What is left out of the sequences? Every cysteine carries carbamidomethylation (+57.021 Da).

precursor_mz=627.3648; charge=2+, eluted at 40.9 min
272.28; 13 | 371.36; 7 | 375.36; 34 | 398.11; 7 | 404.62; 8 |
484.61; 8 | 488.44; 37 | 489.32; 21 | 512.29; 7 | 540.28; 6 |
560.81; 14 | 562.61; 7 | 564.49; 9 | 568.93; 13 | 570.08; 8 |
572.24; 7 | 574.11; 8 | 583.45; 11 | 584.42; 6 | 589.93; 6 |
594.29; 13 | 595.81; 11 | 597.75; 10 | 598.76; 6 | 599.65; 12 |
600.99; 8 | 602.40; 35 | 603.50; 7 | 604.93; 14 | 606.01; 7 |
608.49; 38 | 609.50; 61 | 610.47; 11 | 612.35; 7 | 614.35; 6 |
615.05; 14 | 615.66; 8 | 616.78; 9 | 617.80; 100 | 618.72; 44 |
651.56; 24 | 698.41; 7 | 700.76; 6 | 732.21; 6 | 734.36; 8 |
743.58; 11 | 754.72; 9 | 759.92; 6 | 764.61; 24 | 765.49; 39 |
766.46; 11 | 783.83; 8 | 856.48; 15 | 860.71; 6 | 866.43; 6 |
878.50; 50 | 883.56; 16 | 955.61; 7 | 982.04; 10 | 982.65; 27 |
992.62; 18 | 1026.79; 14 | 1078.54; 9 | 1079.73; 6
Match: VQAVLDTGVVPR
Conf.: 99%
Calculated mass: 1252.7139 Da; Precursor error: +0.9 ppm; Intensity explained: 15%; Bonds covered: 7 of 11; Source protein: Importin subunit alpha (Tb06.5F5.40, Q583S0); Protein positions: 287-298; Observed mass: 1252.715 Da; Order not fixed by the main ion series: V1-Q2, D6-V9
Peak labels: [(272.28, "y(2)+"), (371.36, "y(3)+"), (608.49, "b(6)-H2O+"), (743.58, "y(7)+"), (856.48, "y(8)+"), (883.56, "b(9)+"), (955.61, "y(9)+"), (982.65, "b(10)+"), (1026.79, "y(10)+"), (1079.73, "b(11)+")]

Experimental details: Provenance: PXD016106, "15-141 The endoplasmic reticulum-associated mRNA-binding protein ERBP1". Species sampled: Trypanosoma brucei. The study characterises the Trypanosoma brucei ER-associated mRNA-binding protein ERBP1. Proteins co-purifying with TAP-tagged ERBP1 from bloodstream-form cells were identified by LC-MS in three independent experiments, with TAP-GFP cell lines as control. The sample: material: bloodstream-form cells, affinity-purified protein complexes; extract: tandem affinity purification eluate. Enzyme: trypsin. Fragmentation by CID; spectra measured on LTQ Orbitrap. The fragment scans are low resolution (about ±0.5 m/z).